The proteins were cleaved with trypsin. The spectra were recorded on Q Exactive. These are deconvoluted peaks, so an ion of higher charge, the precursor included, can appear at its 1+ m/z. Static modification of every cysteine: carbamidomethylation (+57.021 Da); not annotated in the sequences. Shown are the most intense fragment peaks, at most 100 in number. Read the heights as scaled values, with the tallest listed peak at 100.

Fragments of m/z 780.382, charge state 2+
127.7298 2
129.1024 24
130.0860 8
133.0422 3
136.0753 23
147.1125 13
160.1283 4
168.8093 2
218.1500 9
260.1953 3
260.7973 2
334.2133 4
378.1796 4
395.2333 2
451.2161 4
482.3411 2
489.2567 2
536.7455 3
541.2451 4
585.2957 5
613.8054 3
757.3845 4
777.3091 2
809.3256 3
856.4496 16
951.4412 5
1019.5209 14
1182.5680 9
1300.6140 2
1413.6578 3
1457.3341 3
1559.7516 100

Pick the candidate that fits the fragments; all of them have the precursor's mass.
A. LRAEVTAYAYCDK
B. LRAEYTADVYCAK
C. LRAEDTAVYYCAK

C (LRAEDTAVYYCAK). Matched b and y ions stand at 2 for A, 7 for B and 10 for C.

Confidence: 0.99
Assigned peaks: y1 at 147.1125, y2 at 218.1500, y3 at 378.1796, y4 at 541.2451, b5 at 585.2957, b7 at 757.3845, b8 at 856.4496, b9 at 1019.5209, b10 at 1182.5680, b12 at 1413.6578, y1-H2O at 129.1024, y1-NH3 at 130.0860, y9-H2O(2+) at 536.7455, precursor at 1559.7516, Imm-C(cam) at 133.0422, Imm-Y at 136.0753